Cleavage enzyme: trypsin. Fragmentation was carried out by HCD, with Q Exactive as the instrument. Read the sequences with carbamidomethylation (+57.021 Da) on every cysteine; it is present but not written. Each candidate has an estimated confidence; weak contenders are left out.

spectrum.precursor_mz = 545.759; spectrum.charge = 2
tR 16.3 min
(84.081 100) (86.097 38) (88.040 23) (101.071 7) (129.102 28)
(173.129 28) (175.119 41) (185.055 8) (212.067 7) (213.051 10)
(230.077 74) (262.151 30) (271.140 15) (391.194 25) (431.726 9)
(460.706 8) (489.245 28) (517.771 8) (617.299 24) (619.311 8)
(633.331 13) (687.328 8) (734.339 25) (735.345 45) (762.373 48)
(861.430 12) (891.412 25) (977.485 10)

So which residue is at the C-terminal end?
R, arginine.

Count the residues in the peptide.
8 residues.

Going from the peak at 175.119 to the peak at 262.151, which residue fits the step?
Measured gap 87.032 versus residue mass 87.032: a match to serine (S).

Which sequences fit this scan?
{"DNVEK(+114.04)ESR": "high"}

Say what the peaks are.
a1: 88.040
y1: 175.119
b2-H2O: 212.067
b2-NH3: 213.051
b2: 230.077
y2: 262.151
y3: 391.194
y4: 633.331
y5: 762.373

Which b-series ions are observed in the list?
b2.

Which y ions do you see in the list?
y1, y2, y3, y4 and y5.